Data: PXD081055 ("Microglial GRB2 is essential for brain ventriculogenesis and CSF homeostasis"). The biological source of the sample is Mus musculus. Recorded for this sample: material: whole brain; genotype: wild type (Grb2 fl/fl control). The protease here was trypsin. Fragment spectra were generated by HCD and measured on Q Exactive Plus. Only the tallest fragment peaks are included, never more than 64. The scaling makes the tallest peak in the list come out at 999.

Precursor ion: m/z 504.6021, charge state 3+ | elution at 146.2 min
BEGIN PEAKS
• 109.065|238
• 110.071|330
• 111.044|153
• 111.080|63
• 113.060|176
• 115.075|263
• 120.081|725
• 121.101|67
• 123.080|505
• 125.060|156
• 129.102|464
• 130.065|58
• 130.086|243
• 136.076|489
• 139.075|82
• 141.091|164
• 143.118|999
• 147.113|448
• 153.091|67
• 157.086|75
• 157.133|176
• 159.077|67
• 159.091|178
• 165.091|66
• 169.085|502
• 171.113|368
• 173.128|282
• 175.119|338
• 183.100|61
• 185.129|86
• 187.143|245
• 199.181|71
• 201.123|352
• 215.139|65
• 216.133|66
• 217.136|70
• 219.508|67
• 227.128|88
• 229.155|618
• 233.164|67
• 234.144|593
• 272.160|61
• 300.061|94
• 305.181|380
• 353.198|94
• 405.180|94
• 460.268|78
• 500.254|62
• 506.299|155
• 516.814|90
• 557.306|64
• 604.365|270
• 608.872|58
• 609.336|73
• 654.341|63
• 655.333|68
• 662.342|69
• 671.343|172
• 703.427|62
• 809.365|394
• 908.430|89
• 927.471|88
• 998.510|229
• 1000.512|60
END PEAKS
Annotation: y1+ 147.113; y2+ 234.144; y3+ 305.181; y6+ 604.365; y7+ 703.427; y9+ 927.471; y10+ 998.510; y13++ 671.343; b2+ 171.113; b8+ 809.365; b9+ 908.430; y1-H2O+ 129.102; y1-NH3+ 130.086; y2-H2O+ 216.133; y2-NH3++ 109.065; y4-NH3++ 201.123; y13-H2O++ 662.342; b7-H2O+ 654.341; a2+ 143.118; a3+ 272.160
Assignment: GLETIASDVVSLASK, carrying a sodium ion in place of a proton (+21.982 Da) at an undetermined site
Posterior probability: 90%
Competing matches: none
Species: Mus musculus
Observed mass: 1510.784 Da